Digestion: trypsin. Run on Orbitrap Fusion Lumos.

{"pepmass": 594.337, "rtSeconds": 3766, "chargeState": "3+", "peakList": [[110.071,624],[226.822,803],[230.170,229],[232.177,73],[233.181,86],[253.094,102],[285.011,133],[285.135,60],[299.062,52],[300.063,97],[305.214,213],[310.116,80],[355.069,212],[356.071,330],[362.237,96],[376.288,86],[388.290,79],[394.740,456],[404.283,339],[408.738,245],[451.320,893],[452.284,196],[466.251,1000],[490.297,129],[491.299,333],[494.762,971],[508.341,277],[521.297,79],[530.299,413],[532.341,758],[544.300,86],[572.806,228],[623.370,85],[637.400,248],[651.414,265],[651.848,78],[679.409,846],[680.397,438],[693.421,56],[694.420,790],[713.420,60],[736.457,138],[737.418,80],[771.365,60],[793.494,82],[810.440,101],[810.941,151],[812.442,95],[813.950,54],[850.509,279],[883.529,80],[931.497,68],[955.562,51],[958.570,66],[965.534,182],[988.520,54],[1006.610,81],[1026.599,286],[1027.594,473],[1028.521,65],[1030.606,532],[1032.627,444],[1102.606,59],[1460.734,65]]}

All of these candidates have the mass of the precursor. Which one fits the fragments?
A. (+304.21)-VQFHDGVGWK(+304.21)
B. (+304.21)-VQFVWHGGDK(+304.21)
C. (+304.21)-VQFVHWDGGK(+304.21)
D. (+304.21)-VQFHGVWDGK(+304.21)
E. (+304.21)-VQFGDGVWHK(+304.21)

(+304.21)-VQFHDGVGWK(+304.21), listed as A. b and y ions matched in the spectrum: 17 for A, 7 for B, 7 for C, 9 for D and 5 for E.

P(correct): 0.99
What each peak is: 110.07 = immonium H | 253.09 = HD internal | 285.14 = FH internal | 305.21 = intact tag | 310.12 = HDG internal | 376.29 = a1 | 404.28 = b1 | 408.74 = b4(2+) | 451.32 = y1 | 466.25 = b5(2+) | 494.76 = b6(2+) | 532.34 = b2 | 544.30 = b7(2+) | 572.81 = b8(2+) | 637.40 = y2 | 651.41 = a3 | 679.41 = b3 | 694.42 = y3 | 793.49 = y4 | 850.51 = y5 | 931.50 = b5 | 965.53 = y6 | 988.52 = b6 | 1102.61 = y7